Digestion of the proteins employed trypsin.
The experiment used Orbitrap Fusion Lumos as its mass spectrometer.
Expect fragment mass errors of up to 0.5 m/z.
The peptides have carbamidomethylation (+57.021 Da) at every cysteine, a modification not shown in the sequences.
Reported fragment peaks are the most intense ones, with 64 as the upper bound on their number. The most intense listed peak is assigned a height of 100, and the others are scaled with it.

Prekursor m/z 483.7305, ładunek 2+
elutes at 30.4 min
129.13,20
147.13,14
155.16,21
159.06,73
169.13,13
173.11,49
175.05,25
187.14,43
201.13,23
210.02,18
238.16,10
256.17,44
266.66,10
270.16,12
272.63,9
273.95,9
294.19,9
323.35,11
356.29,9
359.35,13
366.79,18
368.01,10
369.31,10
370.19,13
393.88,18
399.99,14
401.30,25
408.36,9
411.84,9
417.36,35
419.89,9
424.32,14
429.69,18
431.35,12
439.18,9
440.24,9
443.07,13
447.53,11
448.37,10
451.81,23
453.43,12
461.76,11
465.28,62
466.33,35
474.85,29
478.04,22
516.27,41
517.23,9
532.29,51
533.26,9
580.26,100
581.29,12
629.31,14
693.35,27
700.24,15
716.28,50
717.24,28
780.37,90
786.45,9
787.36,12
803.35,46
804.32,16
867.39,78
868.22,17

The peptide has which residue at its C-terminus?
Lysine, K.

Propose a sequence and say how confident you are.
VSSIDGNM(+15.99)K (confidence 0.99)

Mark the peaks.
129.13	y1-H2O
147.13	y1
159.06	a2
169.13	b2-H2O
187.14	b2
256.17	b3-H2O
294.19	y2
369.31	b4-H2O
465.28	y4
474.85	precursor-H2O^2+
580.26	y5
581.29	y5 M+1
693.35	y6
780.37	y7
803.35	b8-NH3
804.32	b8-NH3 M+1
867.39	y8
868.22	y8 M+1